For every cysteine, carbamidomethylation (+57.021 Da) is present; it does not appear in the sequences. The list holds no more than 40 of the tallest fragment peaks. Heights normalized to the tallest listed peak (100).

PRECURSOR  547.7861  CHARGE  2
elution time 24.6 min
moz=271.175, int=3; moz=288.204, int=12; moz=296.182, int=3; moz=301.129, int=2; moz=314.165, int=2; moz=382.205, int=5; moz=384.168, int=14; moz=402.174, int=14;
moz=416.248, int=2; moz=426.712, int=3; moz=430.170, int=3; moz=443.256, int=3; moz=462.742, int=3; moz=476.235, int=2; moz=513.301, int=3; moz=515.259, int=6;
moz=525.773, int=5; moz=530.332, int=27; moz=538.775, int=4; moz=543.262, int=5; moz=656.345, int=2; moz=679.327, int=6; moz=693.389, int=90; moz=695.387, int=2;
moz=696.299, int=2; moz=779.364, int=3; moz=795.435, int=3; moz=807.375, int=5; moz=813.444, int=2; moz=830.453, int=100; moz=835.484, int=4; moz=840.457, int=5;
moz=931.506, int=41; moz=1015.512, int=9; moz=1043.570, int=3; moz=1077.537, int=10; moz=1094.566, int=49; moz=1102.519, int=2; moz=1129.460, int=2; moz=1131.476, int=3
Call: YTHYLELR
Certainty: 0.99
Mods: none
Precursor error: +1.8 ppm
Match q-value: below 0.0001
Protein: Probable ATP-binding protein YbiT (SAMN05444388_10387, A0A1M7DXQ5)
Protein's organism: Flavobacterium johnsoniae
Measured neutral mass: 1093.558 Da
Peaks accounted for:
moz=271.175, int=3, id=y(2)-NH3; moz=288.204, int=12, id=y(2); moz=296.182, int=3, id=?; moz=301.129, int=2, id=internal HY; moz=314.165, int=2, id=?; moz=382.205, int=5, id=?; moz=384.168, int=14, id=b(3)-H2O; moz=402.174, int=14, id=b(3);
moz=416.248, int=2, id=?; moz=426.712, int=3, id=?; moz=430.170, int=3, id=?; moz=443.256, int=3, id=?; moz=462.742, int=3, id=?; moz=476.235, int=2, id=?; moz=513.301, int=3, id=y(4)-NH3; moz=515.259, int=6, id=internal THYL;
moz=525.773, int=5, id=?; moz=530.332, int=27, id=y(4); moz=538.775, int=4, id=p-H2O++; moz=543.262, int=5, id=internal HYLE; moz=656.345, int=2, id=?; moz=679.327, int=6, id=?; moz=693.389, int=90, id=y(5); moz=695.387, int=2, id=?;
moz=696.299, int=2, id=?; moz=779.364, int=3, id=?; moz=795.435, int=3, id=?; moz=807.375, int=5, id=b(6); moz=813.444, int=2, id=?; moz=830.453, int=100, id=y(6); moz=835.484, int=4, id=?; moz=840.457, int=5, id=?;
moz=931.506, int=41, id=y(7); moz=1015.512, int=9, id=?; moz=1043.570, int=3, id=?; moz=1077.537, int=10, id=?; moz=1094.566, int=49, id=p; moz=1102.519, int=2, id=?; moz=1129.460, int=2, id=?; moz=1131.476, int=3, id=?

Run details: The biological material was derived from Flavobacterium johnsoniae. Proteolysis: trypsin. Mass spectrometer: timsTOF Pro.